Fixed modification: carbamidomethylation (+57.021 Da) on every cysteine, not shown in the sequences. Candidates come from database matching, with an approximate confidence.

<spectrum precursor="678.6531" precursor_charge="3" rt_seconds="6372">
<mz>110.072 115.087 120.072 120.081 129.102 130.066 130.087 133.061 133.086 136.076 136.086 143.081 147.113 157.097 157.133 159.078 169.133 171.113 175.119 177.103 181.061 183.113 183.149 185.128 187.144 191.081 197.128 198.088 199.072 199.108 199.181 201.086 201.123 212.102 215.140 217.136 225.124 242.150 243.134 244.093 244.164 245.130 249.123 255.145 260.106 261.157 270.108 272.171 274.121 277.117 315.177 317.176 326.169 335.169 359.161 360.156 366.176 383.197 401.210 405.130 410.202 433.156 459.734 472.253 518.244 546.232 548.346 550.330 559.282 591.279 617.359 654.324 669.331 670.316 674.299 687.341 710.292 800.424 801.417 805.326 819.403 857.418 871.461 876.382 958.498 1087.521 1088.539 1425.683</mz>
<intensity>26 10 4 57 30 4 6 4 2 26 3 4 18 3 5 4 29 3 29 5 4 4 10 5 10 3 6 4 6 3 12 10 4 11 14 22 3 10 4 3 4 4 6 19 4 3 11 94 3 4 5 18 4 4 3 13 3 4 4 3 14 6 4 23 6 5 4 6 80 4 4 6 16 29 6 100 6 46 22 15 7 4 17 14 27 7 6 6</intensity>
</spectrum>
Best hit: LMDWMQAAESALQSAEPR
Match confidence: confident, 99%
Modifications: none
Formula: C86H136N24O29S2
Monoisotopic mass: 2032.9346 Da
Precursor error: +1.4 ppm
Explained intensity: 56%
Cleavages seen: 15 of 17
Taxon: Apis mellifera
Observed mass: 2032.937 Da
Fragment assignments:
115.087 internal AA-CO
143.081 internal AA
157.133 internal AL-CO
175.119 y1
185.128 internal AL
201.086 internal AE
217.136 a2
242.150 internal LQ
245.130 b2
255.145 y2-NH3
260.106 internal MQ
272.171 y2
335.169 y6-H2O^2
360.156 b3
383.197 y3-H2O
401.210 y3
433.156 internal MDW
472.253 y4
518.244 a4
546.232 b4
559.282 y5
669.331 y6-H2O
670.316 y6-NH3
687.341 y6
800.424 y7
805.326 b6
871.461 y8
876.382 b7
958.498 y9
1087.521 y10

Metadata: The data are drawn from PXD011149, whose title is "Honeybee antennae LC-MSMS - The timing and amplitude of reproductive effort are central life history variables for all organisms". This sample is of Apis mellifera origin. Cleaved with trypsin. The peptides were measured on Q Exactive.